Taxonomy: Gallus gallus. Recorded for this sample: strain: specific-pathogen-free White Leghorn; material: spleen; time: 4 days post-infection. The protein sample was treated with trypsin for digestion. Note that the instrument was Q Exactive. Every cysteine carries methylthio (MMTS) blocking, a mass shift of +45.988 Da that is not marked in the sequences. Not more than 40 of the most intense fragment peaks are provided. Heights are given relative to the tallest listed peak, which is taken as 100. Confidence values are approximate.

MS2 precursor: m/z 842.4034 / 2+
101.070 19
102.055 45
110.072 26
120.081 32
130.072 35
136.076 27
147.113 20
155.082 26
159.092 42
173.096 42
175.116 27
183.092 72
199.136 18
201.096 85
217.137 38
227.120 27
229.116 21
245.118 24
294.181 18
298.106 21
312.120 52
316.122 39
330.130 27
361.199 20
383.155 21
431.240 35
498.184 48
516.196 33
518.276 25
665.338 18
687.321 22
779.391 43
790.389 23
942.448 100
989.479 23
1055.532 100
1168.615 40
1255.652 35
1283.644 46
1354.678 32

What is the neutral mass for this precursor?
(m/z − 1.00728) × 2 = 1682.792 Da.

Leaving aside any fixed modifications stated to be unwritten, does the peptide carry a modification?
Modifications to report: none.

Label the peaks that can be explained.
147.113 y1; 294.181 y2; 431.240 y3; 518.276 y4; 665.338 y5; 779.391 y6; 942.448 y7; 1055.532 y8; 1168.615 y9; 1283.644 y10; 1354.678 y11; 330.130 b3; 516.196 b5; 312.120 b3-18; 383.155 b4-18; 498.184 b5-18; 102.055 a1; 110.072 imm. H; 120.081 imm. F; 136.076 imm. Y

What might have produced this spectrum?
* EAEADILYNFSHFK (prob. 99%)

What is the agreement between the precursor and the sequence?
Calculated m/z 842.4043 implies an error of -1.1 ppm.